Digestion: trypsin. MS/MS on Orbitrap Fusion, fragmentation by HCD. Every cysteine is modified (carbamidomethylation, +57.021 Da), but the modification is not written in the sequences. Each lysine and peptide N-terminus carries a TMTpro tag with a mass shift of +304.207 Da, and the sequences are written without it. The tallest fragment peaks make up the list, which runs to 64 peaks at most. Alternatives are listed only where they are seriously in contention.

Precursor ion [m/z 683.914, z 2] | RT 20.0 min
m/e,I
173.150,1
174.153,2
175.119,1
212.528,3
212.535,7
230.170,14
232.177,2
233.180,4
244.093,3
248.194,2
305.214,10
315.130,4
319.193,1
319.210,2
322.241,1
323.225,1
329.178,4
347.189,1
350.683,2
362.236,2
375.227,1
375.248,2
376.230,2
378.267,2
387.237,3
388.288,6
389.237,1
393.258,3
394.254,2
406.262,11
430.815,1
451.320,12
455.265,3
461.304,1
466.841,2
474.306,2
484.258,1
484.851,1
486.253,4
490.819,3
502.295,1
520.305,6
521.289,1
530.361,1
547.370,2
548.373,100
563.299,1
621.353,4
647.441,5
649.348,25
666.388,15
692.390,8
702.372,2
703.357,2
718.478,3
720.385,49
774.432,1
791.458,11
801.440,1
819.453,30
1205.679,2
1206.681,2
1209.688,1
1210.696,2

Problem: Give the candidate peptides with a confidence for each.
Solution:
* TNEAVPK [confident, 99%]

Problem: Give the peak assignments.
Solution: 244.093 = internal NE | 305.214 = intact tag | 315.130 = internal NEA | 378.267 = a1 | 406.262 = b1 | 451.320 = y1 | 502.295 = b2-18 | 520.305 = b2 | 530.361 = y2-18 | 548.373 = y2 | 621.353 = a3 | 647.441 = y3 | 649.348 = b3 | 692.390 = a4 | 702.372 = b4-18 | 703.357 = b4-17 | 718.478 = y4 | 720.385 = b4 | 791.458 = a5 | 801.440 = b5-18 | 819.453 = b5

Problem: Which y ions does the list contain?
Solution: y1, y2, y3 and y4.